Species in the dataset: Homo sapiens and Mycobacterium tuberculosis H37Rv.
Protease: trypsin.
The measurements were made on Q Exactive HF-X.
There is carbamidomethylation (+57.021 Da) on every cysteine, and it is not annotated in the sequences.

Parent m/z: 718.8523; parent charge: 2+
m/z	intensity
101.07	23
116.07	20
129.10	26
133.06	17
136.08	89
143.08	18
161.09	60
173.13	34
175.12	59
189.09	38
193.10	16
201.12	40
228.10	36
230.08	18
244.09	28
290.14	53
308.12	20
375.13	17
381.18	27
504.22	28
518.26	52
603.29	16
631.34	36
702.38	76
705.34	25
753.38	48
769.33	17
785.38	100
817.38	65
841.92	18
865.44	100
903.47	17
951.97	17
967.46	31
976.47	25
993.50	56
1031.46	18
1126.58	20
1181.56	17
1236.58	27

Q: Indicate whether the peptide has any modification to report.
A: No.

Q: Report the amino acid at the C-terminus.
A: Arginine, symbol R.

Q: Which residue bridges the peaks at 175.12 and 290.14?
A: That is a gap of 115.02, so it matches aspartate (D) (residue mass 115.03).

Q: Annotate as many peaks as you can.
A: 101.07 [imm(Q)], 136.08 [imm(Y)], 173.13 [a2], 175.12 [y1], 201.12 [b2], 244.09 [internal-DQ], 290.14 [y2], 518.26 [y4], 631.34 [y5], 702.38 [y6], 865.44 [y7], 976.47 [y8-17], 993.50 [y8], 1236.58 [y10]

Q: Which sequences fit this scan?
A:
- VTDQQYAILDDR - 0.99

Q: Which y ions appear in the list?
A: y1, y2, y4, y5, y6, y7, y8 and y10.

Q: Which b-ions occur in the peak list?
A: b2.

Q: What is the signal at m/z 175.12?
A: Ion: y1. m/z: 175.12. Corresponds to the last residue (R), charge 1+.